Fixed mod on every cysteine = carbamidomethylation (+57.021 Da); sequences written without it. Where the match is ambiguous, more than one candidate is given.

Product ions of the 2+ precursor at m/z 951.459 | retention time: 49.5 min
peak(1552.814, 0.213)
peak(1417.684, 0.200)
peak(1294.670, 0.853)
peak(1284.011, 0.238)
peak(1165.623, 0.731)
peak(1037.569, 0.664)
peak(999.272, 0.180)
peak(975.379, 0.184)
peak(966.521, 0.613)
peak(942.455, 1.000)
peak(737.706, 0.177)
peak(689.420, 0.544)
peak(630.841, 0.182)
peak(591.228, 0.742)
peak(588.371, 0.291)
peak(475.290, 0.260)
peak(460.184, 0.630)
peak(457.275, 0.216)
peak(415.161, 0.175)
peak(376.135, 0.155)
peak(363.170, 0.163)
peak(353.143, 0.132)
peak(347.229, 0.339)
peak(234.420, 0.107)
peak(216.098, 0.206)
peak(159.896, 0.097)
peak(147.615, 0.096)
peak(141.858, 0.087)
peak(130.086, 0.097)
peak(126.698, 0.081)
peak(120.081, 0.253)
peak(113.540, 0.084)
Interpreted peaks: imm(F) = 120.081, y1-NH3 = 130.086, b2 = 216.098, y3 = 347.229, b3 = 363.170, y4-H2O = 457.275, b4-NH3 = 460.184, y4 = 475.290, y5 = 588.371, b5-NH3 = 591.228, y6 = 689.420, precursor-H2O++ = 942.455, y8 = 966.521, y9 = 1037.569, y10 = 1165.623, y11 = 1294.670
Leading candidate: QSFNMEQANYTIQSLK, secure
Modified residues: none
Formula: C82H128N22O28S
Matched intensity: 76%
Protein's organism: Homo sapiens
Measured neutral mass: 1900.903 Da
Order not shown by the fragments: Q1-S2, N4-M5, N9-Y10, S14-K16

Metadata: Biological source: Homo sapiens. Fragmentation was done with HCD.